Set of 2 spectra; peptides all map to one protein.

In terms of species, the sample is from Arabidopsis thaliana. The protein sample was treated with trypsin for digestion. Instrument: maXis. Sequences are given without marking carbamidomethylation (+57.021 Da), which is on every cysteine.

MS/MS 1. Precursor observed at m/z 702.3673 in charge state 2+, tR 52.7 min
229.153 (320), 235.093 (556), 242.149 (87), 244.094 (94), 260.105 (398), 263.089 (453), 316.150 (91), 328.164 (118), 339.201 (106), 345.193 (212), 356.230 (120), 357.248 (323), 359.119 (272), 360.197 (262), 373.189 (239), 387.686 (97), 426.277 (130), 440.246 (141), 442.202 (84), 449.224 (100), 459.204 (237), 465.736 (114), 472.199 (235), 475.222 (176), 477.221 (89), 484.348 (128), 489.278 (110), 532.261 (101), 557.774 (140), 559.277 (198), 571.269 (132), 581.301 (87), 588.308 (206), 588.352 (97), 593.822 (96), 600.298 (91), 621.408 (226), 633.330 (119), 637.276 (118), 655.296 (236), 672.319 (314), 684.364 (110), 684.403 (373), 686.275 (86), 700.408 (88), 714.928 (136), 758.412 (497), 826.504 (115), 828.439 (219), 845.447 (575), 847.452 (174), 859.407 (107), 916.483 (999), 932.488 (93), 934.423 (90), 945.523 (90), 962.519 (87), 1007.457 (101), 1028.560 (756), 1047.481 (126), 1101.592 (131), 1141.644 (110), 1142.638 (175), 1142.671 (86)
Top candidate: MMLTVDENLKPL, 99%
Peak annotations:
* 229.153 = y2
* 235.093 = a2
* 263.089 = b2
* 316.150 = internal TVD
* 356.230 = internal NLK
* 357.248 = y3
* 359.119 = internal DEN
* 449.224 = a4
* 459.204 = b4-18
* 472.199 = internal DENL
* 477.221 = b4
* 828.439 = y7
* 1028.560 = y9
* 1047.481 = b9
* 1141.644 = y10

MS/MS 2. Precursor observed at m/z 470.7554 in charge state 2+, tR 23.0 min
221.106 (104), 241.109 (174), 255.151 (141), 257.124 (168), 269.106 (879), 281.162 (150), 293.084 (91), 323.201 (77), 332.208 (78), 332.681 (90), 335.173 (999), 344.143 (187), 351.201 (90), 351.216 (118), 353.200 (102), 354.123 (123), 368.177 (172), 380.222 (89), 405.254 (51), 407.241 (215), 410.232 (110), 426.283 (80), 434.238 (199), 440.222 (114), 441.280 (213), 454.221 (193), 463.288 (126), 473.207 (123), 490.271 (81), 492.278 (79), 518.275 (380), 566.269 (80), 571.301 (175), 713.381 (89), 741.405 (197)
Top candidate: AQGLVHMGK, 95%
Peak annotations:
* 257.124 = b3
* 335.173 = y3
* 368.177 = internal VHM
* 407.241 = internal GLVH
* 454.221 = y4-18
* 571.301 = y5
* 741.405 = y7

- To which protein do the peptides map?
  26S proteasome non-ATPase regulatory subunit 2 homolog A (RPN1A, Q9SIV2).

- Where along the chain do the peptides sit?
  AQGLVHMGK (747-755), MMLTVDENLKPL (811-822).

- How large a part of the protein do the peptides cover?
  21 of 891 residues covered (2%).